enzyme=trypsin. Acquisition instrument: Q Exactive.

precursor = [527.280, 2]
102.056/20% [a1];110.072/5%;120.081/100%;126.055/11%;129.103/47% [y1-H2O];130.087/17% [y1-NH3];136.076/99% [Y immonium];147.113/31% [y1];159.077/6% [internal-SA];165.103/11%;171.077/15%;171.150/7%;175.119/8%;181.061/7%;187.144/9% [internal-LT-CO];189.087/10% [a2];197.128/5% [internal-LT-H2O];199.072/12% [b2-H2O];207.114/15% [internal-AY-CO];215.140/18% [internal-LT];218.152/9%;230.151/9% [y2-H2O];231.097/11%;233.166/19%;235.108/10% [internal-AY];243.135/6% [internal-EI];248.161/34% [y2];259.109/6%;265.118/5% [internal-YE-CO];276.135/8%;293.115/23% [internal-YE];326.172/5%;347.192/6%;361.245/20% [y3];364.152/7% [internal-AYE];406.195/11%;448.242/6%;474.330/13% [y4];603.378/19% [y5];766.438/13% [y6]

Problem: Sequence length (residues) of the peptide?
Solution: Length: 9 residues.

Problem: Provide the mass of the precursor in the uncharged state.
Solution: The calculation (m/z − 1.00728) × 2 returns 1052.545 Da.

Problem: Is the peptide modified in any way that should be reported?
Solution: No modifications to list.

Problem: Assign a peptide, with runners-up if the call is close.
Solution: {"ESAYEILTK": "99%"}

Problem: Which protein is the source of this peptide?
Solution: Helicase HerA-like C-terminal domain-containing protein (HMPREF9195_00326, A0AA87NRK9, Treponema medium), residues 414 to 422.

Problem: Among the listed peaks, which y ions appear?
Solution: y1, y2, y3, y4, y5 and y6.

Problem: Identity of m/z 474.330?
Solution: Ion y4 is the peak at m/z 474.330: the last 4 residues (ILTK), charge 1+.

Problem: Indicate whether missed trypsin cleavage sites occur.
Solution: Missed cleavages: none.